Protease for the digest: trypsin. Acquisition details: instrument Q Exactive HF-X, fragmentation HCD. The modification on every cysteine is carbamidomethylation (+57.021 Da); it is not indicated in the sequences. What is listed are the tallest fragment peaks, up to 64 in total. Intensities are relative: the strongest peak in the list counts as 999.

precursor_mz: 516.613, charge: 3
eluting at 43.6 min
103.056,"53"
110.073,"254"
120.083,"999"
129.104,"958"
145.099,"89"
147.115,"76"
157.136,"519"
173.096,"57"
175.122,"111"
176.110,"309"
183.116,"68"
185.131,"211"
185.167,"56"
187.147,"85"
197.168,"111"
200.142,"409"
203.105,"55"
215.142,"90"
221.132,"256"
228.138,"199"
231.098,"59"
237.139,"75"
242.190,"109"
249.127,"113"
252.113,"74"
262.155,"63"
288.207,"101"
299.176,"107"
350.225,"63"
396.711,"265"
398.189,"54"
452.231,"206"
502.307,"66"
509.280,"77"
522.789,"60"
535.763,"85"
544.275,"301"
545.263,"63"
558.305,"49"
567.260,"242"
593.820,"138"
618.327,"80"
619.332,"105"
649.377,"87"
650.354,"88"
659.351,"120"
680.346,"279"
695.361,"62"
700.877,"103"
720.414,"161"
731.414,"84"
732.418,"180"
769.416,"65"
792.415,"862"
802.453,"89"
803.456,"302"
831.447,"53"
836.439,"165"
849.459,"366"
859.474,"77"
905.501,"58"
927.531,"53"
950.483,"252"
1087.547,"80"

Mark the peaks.
120.083 is imm F, 544.275 is y9(2+), 680.346 is y5, 221.132 is a2, 110.073 is imm H, 950.483 is y8, 567.260 is y4, 452.231 is y3, 836.439 is y7, 249.127 is b2, 175.122 is y1, 700.877 is y12(2+), 650.354 is y11(2+), 535.763 is y9-NH3(2+), 1087.547 is y9, 769.416 is b7, 350.225 is internal IVH, 695.361 is b6-NH3

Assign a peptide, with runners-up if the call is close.
FTIVHNGVIDNYR
Estimated confidence: secure, 99%
Likely also present: NLALNIESR [z=2] - 228.138 is b2, 262.155 is y2, 299.176 is b3, 618.327 is y5, 731.414 is y6, 802.453 is y7